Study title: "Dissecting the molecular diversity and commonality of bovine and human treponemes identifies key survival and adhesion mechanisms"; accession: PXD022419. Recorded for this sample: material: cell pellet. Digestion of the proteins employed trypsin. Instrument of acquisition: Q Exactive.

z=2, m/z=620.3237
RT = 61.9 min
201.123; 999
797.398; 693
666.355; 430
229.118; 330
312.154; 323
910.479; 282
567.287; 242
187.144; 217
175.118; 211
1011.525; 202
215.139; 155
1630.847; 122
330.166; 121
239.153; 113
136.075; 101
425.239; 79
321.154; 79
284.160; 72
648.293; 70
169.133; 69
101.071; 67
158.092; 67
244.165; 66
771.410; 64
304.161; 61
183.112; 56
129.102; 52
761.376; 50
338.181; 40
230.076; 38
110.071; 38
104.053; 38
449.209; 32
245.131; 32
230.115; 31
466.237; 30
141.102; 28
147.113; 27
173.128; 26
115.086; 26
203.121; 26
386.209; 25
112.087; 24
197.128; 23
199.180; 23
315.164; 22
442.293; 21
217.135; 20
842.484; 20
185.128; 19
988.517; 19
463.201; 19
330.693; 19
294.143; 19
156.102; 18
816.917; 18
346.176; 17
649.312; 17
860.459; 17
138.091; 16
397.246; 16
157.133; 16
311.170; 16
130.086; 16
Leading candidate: DLTLMVTQYR (99%)
Modified residues: none | Precursor error: -0.0 ppm | Matched intensity: 78% | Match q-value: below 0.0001 | Residues whose order the peaks leave open: D1-L2
Fragment annotation:
201.123; 999 (a2)
797.398; 693 (y6)
666.355; 430 (y5)
229.118; 330 (b2)
312.154; 323 (b3-18)
910.479; 282 (y7)
567.287; 242 (y4)
187.144; 217 (internal LT-28)
175.118; 211 (y1)
1011.525; 202 (y8)
215.139; 155 (internal LT)
1630.847; 122 (unknown)
330.166; 121 (b3)
239.153; 113 (unknown)
136.075; 101 (imm Y)
425.239; 79 (b4-18)
321.154; 79 (y2-17)
284.160; 72 (unknown)
648.293; 70 (unknown)
169.133; 69 (unknown)
101.071; 67 (imm Q)
158.092; 67 (y1-17)
244.165; 66 (unknown)
771.410; 64 (unknown)
304.161; 61 (unknown)
183.112; 56 (unknown)
129.102; 52 (unknown)
761.376; 50 (unknown)
338.181; 40 (y2)
230.076; 38 (unknown)
110.071; 38 (unknown)
104.053; 38 (imm M)
449.209; 32 (y3-17)
245.131; 32 (internal LM)
230.115; 31 (internal TQ)
466.237; 30 (y3)
141.102; 28 (unknown)
147.113; 27 (unknown)
173.128; 26 (unknown)
115.086; 26 (unknown)
203.121; 26 (unknown)
386.209; 25 (unknown)
112.087; 24 (imm R-17)
197.128; 23 (internal LT-18)
199.180; 23 (unknown)
315.164; 22 (unknown)
442.293; 21 (unknown)
217.135; 20 (internal LM-28)
842.484; 20 (unknown)
185.128; 19 (unknown)
988.517; 19 (unknown)
463.201; 19 (unknown)
330.693; 19 (unknown)
294.143; 19 (unknown)
156.102; 18 (unknown)
816.917; 18 (unknown)
346.176; 17 (internal TLM)
649.312; 17 (unknown)
860.459; 17 (unknown)
138.091; 16 (unknown)
397.246; 16 (unknown)
157.133; 16 (unknown)
311.170; 16 (unknown)
130.086; 16 (unknown)